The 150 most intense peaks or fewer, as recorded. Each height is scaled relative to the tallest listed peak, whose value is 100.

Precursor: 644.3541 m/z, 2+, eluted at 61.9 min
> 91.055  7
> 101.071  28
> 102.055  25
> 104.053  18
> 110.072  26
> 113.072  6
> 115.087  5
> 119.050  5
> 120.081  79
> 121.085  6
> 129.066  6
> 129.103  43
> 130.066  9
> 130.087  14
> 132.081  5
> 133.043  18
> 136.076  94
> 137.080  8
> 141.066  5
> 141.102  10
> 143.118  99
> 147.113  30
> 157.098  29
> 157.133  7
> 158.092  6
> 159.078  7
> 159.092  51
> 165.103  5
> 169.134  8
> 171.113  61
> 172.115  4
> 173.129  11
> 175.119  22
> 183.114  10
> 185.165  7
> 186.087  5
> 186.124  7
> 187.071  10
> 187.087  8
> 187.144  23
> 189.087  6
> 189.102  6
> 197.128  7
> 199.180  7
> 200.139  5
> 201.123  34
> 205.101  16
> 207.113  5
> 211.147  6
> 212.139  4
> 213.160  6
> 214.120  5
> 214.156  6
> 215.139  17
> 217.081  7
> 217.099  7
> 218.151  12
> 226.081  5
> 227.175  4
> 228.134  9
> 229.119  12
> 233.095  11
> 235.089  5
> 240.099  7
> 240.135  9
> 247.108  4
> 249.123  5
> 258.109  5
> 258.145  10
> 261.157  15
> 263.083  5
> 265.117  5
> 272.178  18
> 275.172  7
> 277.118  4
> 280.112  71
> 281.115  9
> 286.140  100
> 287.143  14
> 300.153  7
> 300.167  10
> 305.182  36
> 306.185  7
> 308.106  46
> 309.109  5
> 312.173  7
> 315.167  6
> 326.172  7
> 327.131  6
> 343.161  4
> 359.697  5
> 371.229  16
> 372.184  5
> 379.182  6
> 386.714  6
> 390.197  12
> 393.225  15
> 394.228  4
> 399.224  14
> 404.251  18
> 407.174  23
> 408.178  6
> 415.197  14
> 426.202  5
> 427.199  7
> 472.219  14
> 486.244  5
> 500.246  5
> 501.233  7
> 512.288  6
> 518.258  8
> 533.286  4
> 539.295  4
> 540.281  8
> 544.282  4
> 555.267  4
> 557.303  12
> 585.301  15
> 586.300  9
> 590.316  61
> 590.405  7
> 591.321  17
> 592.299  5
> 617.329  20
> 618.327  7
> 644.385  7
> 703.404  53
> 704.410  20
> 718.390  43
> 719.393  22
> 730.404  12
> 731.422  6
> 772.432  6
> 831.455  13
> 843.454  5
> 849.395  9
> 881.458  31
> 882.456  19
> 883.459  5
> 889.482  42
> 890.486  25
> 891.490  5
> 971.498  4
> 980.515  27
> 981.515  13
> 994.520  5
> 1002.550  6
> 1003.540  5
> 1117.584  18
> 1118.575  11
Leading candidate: GIDLWIGEVSAK
Confidence: 0.99
Modified residues: none | Error: +5.1 ppm | Backbone bonds with an ion: 9 of 11 | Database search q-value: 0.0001 | Neutral mass: 1286.694 Da | Order not shown by the fragments: G1-I2, G7-E8
Marked peaks: y1 147.113 | y2 218.151 | y3 305.182 | y4 404.251 | y6 590.316 | y7 703.404 | y8 889.482 | y10 1117.584 | b2 171.113 | b3 286.140 | b4 399.224 | b5 585.301 | y1-H2O 129.103 | y1-NH3 130.087 | y2-H2O 200.139 | y2-NH3 201.123 | a2 143.118 | a3 258.145 | a4 371.229 | DLW internal 415.197 | immonium E 102.055 | immonium W 159.092 | b2 iso1 172.115 | b3 iso1 287.143 | y3 iso1 306.185 | b5 iso1 586.300 | y6 iso1 591.321 | y7 iso1 704.410 | y8 iso1 890.486 | y8 iso2 891.490

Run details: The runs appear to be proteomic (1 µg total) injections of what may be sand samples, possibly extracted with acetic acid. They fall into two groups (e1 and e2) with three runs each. Digestion: trypsin. Fragmented using HCD.